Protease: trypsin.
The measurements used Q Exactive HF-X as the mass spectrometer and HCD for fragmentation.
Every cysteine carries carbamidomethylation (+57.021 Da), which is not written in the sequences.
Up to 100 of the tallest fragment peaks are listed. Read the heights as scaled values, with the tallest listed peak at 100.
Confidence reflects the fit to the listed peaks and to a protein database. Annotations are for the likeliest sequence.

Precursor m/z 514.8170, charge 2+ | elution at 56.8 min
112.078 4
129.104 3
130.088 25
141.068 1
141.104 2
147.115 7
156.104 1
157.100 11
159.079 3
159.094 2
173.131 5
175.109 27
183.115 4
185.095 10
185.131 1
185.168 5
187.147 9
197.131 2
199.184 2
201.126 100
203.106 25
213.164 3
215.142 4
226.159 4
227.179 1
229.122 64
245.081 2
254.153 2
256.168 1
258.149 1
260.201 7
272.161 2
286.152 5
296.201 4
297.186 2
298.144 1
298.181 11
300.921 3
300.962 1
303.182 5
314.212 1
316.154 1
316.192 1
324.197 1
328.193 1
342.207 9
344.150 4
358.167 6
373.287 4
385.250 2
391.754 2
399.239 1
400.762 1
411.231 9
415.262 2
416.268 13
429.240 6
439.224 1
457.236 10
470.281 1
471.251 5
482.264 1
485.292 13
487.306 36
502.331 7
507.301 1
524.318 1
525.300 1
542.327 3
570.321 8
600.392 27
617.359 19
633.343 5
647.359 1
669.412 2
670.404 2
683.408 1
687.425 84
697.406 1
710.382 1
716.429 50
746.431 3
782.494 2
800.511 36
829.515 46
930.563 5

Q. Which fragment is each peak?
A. 303.182: y2, 416.268: y3, 487.306: y4, 600.392: y5, 687.425: y6, 800.511: y7, 400.762: y7++, 229.122: b2, 342.207: b3, 429.240: b4, 542.327: b5, 286.152: y2-NH3, 399.239: y3-NH3, 470.281: y4-NH3, 669.412: y6-H2O, 670.404: y6-NH3, 782.494: y7-H2O, 391.754: y7-H2O++, 324.197: b3-H2O, 411.231: b4-H2O, 524.318: b5-H2O, 201.126: a2, 314.212: a3, 185.131: LA internal, 199.184: LL-CO internal, 227.179: LL internal, 385.250: LSLA internal

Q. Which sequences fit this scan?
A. DLLSLAIQR
Probability correct: 0.99

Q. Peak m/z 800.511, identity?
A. m/z 800.511 represents y7, namely the last 7 residues (LSLAIQR), charge 1+.

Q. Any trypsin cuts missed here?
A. No, none.

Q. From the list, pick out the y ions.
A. y2, y3, y4, y5, y6 and y7.